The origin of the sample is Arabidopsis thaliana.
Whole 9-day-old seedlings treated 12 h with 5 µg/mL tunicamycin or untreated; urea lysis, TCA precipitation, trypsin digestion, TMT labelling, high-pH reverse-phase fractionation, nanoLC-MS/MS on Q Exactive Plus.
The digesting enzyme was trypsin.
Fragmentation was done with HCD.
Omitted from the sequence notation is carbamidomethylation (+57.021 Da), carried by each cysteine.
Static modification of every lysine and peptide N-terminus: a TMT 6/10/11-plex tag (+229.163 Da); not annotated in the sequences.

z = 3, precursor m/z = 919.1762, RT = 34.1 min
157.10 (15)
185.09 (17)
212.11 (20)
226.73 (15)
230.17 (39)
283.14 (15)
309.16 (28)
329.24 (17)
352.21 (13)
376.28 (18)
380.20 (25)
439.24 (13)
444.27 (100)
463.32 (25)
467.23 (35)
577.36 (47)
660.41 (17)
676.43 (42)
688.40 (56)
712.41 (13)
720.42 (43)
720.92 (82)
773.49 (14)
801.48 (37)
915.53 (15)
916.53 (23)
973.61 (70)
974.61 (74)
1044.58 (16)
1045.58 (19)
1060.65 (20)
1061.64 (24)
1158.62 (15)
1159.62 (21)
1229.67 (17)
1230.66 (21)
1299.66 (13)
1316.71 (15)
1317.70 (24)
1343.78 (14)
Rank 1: VDPFLNENASPPNASPSIVNSK
Posterior probability: 0.99
PTMs: only the fixed ones | Mass error: +17.2 ppm | Explained intensity: 81% | Bonds covered: 15 of 21 | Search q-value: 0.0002 | Measured neutral mass: 2754.507 Da | Order not shown by the fragments: P3-F4, P11-A14, P16-I18
Explained peaks:
int. SP-CO	157.10
int. SP	185.09
int. PN	212.11
cleaved tag	230.17
int. PNA	283.14
int. PPN	309.16
b1	329.24
y1	376.28
int. PPNA	380.20
b2	444.27
y2	463.32
int. PPNAS	467.23
y3	577.36
a4	660.41
y4	676.43
b4	688.40
y12 2+	720.42
a5	773.49
b5	801.48
b6	915.53
y7	973.61
y7 isotope	974.61
b7	1044.58
b7 isotope	1045.58
y8	1060.65
y8 isotope	1061.64
b8	1158.62
b8 isotope	1159.62
b9	1229.67
b9 isotope	1230.66
b10-NH3	1299.66